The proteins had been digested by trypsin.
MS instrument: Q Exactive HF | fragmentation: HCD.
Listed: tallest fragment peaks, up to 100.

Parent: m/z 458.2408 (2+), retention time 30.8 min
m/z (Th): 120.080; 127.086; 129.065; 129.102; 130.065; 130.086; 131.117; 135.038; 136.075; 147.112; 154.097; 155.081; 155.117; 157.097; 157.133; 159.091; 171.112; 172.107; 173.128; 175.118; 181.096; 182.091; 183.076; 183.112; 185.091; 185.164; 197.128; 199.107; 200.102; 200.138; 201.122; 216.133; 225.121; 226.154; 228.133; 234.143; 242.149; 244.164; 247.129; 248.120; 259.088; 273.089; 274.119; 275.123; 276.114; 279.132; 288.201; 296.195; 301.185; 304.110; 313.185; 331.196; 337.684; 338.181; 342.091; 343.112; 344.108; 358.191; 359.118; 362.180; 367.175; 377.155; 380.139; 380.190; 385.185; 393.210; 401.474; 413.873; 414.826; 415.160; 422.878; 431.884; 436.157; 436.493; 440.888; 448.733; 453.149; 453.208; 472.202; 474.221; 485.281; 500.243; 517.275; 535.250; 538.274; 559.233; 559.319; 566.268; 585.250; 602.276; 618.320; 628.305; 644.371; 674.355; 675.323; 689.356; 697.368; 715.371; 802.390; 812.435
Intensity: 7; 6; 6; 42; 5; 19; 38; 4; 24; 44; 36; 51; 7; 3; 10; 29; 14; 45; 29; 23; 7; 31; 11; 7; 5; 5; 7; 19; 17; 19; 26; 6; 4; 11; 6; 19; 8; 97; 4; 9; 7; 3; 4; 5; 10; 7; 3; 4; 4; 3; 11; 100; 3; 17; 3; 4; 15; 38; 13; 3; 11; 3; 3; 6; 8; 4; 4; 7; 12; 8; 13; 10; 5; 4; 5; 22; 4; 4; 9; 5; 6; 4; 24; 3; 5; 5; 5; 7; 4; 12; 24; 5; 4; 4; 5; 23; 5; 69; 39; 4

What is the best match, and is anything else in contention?
LSLQDDPK
Conf.: high, 99%

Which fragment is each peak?
129.102 (y1-H2O) | 130.086 (y1-NH3) | 147.112 (y1) | 173.128 (a2) | 183.112 (b2-H2O) | 201.122 (b2) | 226.154 (y2-H2O) | 244.164 (y2) | 296.195 (b3-H2O) | 359.118 (internal QDD) | 472.202 (internal LQDD) | 474.221 (y4) | 585.250 (y5-NH3) | 602.276 (y5) | 802.390 (y7)

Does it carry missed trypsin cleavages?
No, none.

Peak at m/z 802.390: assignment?
m/z 802.390 = y7; the last 7 residues (SLQDDPK), charge 1+.

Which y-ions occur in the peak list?
y1, y2, y4, y5 and y7.